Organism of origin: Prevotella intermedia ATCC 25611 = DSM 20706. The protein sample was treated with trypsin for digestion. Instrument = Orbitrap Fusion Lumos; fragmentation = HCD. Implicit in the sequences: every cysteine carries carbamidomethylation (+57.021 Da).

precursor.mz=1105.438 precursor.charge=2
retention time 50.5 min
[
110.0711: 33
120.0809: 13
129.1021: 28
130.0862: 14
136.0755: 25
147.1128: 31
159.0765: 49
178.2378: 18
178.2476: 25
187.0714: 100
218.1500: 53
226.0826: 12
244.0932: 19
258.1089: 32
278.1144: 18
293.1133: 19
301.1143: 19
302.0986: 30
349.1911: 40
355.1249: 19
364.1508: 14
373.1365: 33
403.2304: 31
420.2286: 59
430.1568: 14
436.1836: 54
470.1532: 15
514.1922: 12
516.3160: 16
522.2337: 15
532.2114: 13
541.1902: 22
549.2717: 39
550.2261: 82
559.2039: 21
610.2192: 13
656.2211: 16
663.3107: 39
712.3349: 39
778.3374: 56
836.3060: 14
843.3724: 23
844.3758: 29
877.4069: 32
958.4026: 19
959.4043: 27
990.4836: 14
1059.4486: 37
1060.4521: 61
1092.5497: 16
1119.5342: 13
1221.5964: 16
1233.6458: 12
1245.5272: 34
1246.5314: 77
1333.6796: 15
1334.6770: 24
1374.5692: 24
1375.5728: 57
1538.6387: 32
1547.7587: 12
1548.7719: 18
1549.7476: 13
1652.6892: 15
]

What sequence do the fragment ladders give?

The precursor ion at m/z 1105.438 carries charge 2+, so its neutral mass is 2208.861 Da.

Beginning at water plus a proton (19.018), read the y ions from the C-terminus:
y1 147.1128: +128.0950 = K
y2 218.1500: +71.0372 = A
y3 349.1911: +131.0411 = M
y4 420.2286: +71.0375 = A
y5 549.2717: +129.0431 = E
y6 712.3349: +163.0632 = Y
y7 843.3724: +131.0375 = M
y8 958.4026: +115.0302 = D
y9 1059.4486: +101.0460 = T
y10 1245.5272: +186.0786 = W
y11 1374.5692: +129.0420 = E
MH+ - last y ion: 835.30 = a gap that this step does not resolve

b series, N-terminal residue first, counted from a proton (1.007):
b 187.0714: +186.0641 = possibly W, or A + D, or E + G (order not shown)
b 258.1089: +71.0375 = A
b 373.1365: +115.0276 = D
b 430.1568: +57.0203 = G
b 559.2039: +129.0471 = E
b 836.3060: +277.1021 = possibly N + Y (order not shown)

These steps get as far as <gap 186.0641>ADGE<gap 277.1021>EWTDMYEAMAK, leaving the gaps open.

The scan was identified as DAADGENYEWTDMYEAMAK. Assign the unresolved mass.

186.0641 Da is DA, whose residues add up to 186.064.
277.1021 Da is NY, whose residues add up to 277.106.
The whole peptide comes to 2208.862 Da, against 2208.861 measured.

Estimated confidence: almost certain, 99%
Fragment matches:
- 129.1021: y1-H2O
- 130.0862: y1-NH3
- 136.0755: Y immonium
- 147.1128: y1
- 159.0765: a2
- 187.0714: b2
- 218.1500: y2
- 226.0826: internal EN-H2O
- 244.0932: internal EN
- 258.1089: b3
- 278.1144: internal NY
- 293.1133: internal YE
- 301.1143: internal GEN
- 302.0986: internal DGE
- 349.1911: y3
- 355.1249: b4-H2O
- 364.1508: internal YEA
- 373.1365: b4
- 420.2286: y4
- 430.1568: b5
- 541.1902: b6-H2O
- 549.2717: y5
- 559.2039: b6
- 656.2211: b7-NH3
- 712.3349: y6
- 836.3060: b8
- 843.3724: y7
- 958.4026: y8
- 1059.4486: y9
- 1245.5272: y10
- 1374.5692: y11